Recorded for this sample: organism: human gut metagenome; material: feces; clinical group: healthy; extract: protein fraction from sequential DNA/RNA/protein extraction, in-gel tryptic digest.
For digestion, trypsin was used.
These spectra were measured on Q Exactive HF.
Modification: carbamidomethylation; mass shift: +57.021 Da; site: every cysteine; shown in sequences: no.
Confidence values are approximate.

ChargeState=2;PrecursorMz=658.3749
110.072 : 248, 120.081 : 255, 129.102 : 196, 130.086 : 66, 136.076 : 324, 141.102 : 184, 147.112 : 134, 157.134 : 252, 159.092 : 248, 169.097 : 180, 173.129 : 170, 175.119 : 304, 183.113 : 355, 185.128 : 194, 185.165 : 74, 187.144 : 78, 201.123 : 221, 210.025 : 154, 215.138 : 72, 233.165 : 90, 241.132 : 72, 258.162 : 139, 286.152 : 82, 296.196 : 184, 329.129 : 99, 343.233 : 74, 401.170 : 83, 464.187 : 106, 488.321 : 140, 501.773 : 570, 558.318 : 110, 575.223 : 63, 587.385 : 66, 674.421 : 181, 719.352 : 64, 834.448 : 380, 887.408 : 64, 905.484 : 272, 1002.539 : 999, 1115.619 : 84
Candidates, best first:
- VTLPACSVVTLR (confidence 0.99)
Precursor mass error: +1.7 ppm
Order not shown by the fragments: V1-T2, V9-L11
Matched peaks: 175.119 y1, 488.321 y4, 587.385 y5, 674.421 y6, 834.448 y7, 905.484 y8, 1002.539 y9, 501.773 y9^2+, 1115.619 y10, 558.318 y10^2+, 201.123 b2, 183.113 b2-18, 296.196 b3-18, 173.129 a2, 141.102 int PA-28, 169.097 int PA, 187.144 int TL-28, 215.138 int TL, 329.129 int PAC